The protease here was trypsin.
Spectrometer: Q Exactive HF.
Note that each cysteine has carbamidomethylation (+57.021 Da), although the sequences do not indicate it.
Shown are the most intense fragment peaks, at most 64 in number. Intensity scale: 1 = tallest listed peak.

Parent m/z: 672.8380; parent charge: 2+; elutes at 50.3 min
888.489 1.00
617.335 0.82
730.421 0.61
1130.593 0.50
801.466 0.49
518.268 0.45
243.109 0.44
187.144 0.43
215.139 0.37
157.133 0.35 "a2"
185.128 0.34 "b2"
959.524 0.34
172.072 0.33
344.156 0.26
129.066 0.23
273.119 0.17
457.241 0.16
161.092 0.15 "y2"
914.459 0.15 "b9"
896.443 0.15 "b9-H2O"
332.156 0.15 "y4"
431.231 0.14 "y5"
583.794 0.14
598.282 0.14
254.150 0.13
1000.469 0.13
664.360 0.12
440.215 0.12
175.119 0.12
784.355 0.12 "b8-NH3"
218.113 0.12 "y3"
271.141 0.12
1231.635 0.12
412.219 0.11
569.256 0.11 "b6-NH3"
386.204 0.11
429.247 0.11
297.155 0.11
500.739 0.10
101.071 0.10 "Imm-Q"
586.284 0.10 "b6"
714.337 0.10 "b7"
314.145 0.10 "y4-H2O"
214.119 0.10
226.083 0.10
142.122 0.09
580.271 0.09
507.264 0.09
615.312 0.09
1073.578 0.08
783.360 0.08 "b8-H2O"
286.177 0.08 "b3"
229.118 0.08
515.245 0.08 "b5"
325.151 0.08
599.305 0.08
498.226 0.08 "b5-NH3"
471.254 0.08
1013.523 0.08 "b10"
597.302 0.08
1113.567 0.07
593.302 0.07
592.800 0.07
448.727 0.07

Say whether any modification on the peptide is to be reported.
No, nothing to report.

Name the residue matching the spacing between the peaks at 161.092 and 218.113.
Here the gap is 57.021, a match for glycine (G) with its residue mass of 57.021.

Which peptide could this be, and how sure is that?
ALTDNAQSLVNGAA
Match confidence: firm, 99%

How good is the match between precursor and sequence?
The error is -4.9 ppm, given a calculated m/z of 672.8413.

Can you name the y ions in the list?
y2, y3, y4 and y5.

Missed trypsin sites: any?
Missed cleavages: none.